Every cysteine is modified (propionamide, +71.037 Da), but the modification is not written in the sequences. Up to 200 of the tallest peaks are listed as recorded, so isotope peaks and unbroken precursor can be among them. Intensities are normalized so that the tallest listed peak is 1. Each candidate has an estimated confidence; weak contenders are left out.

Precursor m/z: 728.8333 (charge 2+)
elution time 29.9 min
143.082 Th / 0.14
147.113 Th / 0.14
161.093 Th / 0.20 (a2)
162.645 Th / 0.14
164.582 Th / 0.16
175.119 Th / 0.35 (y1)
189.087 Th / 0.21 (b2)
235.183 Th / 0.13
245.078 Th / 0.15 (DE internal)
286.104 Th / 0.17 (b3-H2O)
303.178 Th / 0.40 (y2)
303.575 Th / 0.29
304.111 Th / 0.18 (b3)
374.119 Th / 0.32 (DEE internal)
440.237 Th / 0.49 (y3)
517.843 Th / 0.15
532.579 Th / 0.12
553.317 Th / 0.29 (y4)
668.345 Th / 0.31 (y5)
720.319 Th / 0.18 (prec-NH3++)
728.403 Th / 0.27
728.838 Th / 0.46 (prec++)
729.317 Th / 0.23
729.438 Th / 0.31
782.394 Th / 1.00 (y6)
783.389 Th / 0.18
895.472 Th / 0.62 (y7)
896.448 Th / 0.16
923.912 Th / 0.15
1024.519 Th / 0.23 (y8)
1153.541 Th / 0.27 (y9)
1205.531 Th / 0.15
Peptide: TSDEEINDLHQR (confident, 99%)
PTMs: none; Elemental formula: C58H93N19O25; Mass error: -4.8 ppm; Cleavages seen: 10 of 11; Protein: Epoxide hydrolase 1 (EPHX1, A0A3Q1M9R4); Protein's organism: Bos taurus; Observed mass: 1455.652 Da; Cleavage: one end was not made by the enzyme; Order not fixed by the main ion series: T1-S2

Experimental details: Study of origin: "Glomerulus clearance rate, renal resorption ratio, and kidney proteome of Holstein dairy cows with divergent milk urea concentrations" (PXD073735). Origin (species): Bos taurus. Sample conditions: strain: German Holstein; material: kidney cortex and medulla; medium: total mixed ration, 15% crude protein. Peptides were produced with trypsin as the protease. Instrument for these spectra: Q Exactive HF.